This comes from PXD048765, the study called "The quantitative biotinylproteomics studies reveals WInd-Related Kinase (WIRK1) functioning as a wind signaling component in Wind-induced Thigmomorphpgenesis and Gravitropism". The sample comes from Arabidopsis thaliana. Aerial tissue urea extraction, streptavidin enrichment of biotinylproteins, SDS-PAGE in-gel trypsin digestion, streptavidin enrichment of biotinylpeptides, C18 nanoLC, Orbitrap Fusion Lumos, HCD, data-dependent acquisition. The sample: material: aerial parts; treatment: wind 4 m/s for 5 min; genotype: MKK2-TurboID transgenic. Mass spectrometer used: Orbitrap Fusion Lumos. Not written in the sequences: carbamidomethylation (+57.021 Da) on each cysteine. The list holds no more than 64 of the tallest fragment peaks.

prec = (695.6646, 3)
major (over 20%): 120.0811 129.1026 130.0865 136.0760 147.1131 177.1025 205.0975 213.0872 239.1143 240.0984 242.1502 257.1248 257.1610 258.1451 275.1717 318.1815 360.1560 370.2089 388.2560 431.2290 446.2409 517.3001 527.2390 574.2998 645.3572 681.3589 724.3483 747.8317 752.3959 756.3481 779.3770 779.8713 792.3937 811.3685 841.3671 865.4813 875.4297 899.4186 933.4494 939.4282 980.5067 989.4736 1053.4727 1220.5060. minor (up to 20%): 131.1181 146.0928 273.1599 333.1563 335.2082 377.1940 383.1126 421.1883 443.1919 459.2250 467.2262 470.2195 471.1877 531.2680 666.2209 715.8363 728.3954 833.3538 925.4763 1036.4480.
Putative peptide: GFLQQPDFVNM(ox)M(ox)QEIQK 99%
Mods: oxidation on M11 and oxidation on M12
Elemental formula: C91H141N23O29S2
Error: +0.6 ppm
Share of listed intensity explained: 72%
Backbone bonds with an ion: 13 of 16
Organism: Arabidopsis thaliana
Measured neutral mass: 2083.972 Da
Assigned peaks:
147.1131 → y1
275.1717 → y2
388.2560 → y3
517.3001 → y4
645.3572 → y5
792.3937 → y6
939.4282 → y7
470.2195 → y7²⁺
1053.4727 → y8
527.2390 → y8²⁺
756.3481 → y12²⁺
205.0975 → b2
318.1815 → b3
446.2409 → b4
574.2998 → b5
933.4494 → b8
129.1026 → y1-H2O
130.0865 → y1-NH3
257.1610 → y2-H2O
258.1451 → y2-NH3
728.3954 → y6-CH4SO
875.4297 → y7-CH4SO
989.4736 → y8-CH4SO
1036.4480 → y8-NH3
724.3483 → y12-CH4SO²⁺
747.8317 → y12-NH3²⁺
811.3685 → y13-H2O²⁺
177.1025 → a2
213.0872 → int(PD)
242.1502 → int(LQ)
257.1248 → int(QQ)
360.1560 → int(PDF)
370.2089 → int(LQQ)
459.2250 → int(PDFV)
120.0811 → F immonium